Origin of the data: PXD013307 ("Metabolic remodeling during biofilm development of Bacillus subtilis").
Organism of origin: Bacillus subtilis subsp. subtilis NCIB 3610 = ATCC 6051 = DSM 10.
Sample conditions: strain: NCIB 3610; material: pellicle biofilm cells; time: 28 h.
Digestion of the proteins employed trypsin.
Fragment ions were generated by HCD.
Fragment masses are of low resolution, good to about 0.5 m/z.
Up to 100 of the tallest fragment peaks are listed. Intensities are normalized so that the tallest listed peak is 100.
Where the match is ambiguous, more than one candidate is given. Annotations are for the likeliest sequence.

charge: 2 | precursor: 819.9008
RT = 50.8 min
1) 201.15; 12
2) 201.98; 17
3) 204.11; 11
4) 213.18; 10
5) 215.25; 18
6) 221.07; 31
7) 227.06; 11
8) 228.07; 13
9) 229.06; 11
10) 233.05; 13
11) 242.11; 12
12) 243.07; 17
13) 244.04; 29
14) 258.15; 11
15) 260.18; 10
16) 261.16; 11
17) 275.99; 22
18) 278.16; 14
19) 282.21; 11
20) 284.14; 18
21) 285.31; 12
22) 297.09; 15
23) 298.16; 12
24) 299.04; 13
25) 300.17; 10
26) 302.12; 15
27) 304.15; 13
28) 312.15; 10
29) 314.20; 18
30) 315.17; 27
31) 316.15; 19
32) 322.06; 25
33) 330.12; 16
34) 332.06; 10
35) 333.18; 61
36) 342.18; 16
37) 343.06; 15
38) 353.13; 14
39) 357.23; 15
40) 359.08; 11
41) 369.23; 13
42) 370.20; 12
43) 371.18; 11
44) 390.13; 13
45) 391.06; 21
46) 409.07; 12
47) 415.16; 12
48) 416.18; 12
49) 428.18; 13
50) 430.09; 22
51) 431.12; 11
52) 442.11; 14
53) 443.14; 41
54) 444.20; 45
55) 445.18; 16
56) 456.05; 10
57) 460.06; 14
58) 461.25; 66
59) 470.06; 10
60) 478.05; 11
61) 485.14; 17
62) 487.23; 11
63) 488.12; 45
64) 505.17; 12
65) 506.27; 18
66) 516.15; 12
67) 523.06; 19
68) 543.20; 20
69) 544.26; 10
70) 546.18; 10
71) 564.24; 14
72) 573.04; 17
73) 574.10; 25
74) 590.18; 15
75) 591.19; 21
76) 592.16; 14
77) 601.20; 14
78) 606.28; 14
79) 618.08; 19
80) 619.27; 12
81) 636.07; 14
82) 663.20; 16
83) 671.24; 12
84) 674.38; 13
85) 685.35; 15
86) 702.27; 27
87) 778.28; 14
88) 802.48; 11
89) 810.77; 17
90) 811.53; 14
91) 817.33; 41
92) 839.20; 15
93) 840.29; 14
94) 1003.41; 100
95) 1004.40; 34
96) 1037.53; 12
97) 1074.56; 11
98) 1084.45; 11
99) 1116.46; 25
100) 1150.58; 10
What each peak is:
221.07	b2
304.15	b3-H2O
322.06	b3
333.18	y2
391.06	b4-H2O
409.07	b4
443.14	y3-H2O
444.20	y3-NH3
445.18	y3-NH3 iso1
461.25	y3
505.17	b5-H2O
523.06	b5
574.10	y4
636.07	b6
702.27	y5
810.77	precursor-H2O^2
817.33	y6
1003.41	y7
1004.40	y7 iso1
1116.46	y8
First choice: YGTSNIWDQIQWK, 99%
Formula: C76H107N19O22 | Calculated mass: 1637.7838 Da | Error: +2.0 ppm | Matched intensity: 36% | Cleavages seen: 10 of 12 | Source protein: Uncharacterized protein YraJ (yraJ, O07934) | Location: 77-89 | Taxon: Bacillus subtilis | Observed mass: 1637.787 Da